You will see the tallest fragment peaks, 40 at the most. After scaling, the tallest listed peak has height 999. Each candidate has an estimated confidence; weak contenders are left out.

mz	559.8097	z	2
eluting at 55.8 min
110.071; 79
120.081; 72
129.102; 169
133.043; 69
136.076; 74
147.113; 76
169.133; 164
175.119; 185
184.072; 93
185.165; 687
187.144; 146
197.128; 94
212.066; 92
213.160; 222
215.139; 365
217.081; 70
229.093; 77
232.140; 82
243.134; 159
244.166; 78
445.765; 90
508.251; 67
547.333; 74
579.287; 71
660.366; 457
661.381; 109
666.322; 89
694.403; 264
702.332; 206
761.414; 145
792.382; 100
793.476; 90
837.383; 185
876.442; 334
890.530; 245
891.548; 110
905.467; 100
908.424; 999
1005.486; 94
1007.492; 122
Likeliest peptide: NNPVFFRPK
Match confidence: 99%
PTMs: none
Elemental formula: C53H79N15O12
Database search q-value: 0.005
Neutral mass: 1117.605 Da
Peaks accounted for:
694.40  y5
890.53  y7
702.33  b6-NH3
129.10  y1-H2O
212.07  b2-NH3
793.48  y6
445.77  y7++
244.17  y2
229.09  b2
147.11  y1
547.33  y4
120.08  imm(F)
Probable second peptide in the scan: LVAGNSAFEGR/2 at m/z 560.79, with y1 175.12, b2 213.16, y2 232.14, y4 508.25, y5 579.29, y6 666.32, y8 837.38, y9 908.42, y10 1007.49

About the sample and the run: Biological source: Dreissena rostriformis bugensis. Conditions of this sample: material: digestive gland. Protein cleavage by trypsin. Note that the instrument was Q Exactive HF-X.